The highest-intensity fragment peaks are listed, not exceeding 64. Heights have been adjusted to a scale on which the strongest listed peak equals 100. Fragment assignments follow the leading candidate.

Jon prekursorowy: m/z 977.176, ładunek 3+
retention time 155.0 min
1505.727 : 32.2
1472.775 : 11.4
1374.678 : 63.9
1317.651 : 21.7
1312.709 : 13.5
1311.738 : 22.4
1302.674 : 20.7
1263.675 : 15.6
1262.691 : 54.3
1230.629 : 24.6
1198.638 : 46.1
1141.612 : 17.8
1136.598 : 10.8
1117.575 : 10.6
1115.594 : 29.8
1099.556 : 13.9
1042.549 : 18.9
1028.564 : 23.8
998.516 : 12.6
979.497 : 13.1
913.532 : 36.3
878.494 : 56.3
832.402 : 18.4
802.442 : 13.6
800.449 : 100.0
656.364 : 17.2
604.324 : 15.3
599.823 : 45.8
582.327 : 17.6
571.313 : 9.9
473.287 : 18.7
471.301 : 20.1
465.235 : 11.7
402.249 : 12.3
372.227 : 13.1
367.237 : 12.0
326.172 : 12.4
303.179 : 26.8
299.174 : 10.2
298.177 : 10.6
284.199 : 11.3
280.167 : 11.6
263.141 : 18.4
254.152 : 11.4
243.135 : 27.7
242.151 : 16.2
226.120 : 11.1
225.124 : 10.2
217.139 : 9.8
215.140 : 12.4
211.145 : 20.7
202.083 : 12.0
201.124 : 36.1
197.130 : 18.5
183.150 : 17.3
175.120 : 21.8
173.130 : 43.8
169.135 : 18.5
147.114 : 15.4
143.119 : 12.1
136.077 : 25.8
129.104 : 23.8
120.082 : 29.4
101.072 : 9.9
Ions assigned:
m/z 169.135: int. PV-CO
m/z 173.130: a2
m/z 175.120: y1
m/z 183.150: int. PL-CO
m/z 197.130: int. PV
m/z 201.124: b2
m/z 211.145: int. PL
m/z 254.152: b3-H2O
m/z 280.167: int. SPL-H2O
m/z 284.199: int. GII
m/z 298.177: int. SPL
m/z 299.174: int. AVGA
m/z 303.179: y3
m/z 326.172: int. DLP
m/z 367.237: int. PLVG
m/z 402.249: y4
m/z 465.235: b9^2
m/z 473.287: y5
m/z 571.313: b11^2
m/z 599.823: b12^2
m/z 604.324: y6
m/z 656.364: b13^2
m/z 800.449: y8
m/z 832.402: b8
m/z 913.532: y9
m/z 1028.564: y10
m/z 1042.549: b10
m/z 1115.594: y11
m/z 1141.612: b11
m/z 1198.638: b12
m/z 1230.629: y12
m/z 1317.651: y13
m/z 1374.678: y14
m/z 1505.727: y15
Proposed sequence: SLATDKESPLVGIIMGSDSDLPVMAVGAR, 99%
Mods: none
Monoisotopic mass: 2928.4936 Da
Backbone bonds with an ion: 20 of 28
Protein match: Phosphoribosylaminoimidazole carboxylase (ADE2, Q92210)
Protein's organism: Candida albicans
Precursor neutral mass: 2928.506 Da
Stretches of unproven order: S1-L2, A3-S8, P22-V23, G27-A28

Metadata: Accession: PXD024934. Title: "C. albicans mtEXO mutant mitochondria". The sample under study is from Candida albicans. Enzymatic digestion was performed using trypsin. Recorded with HCD fragmentation (instrument: LTQ Orbitrap Elite).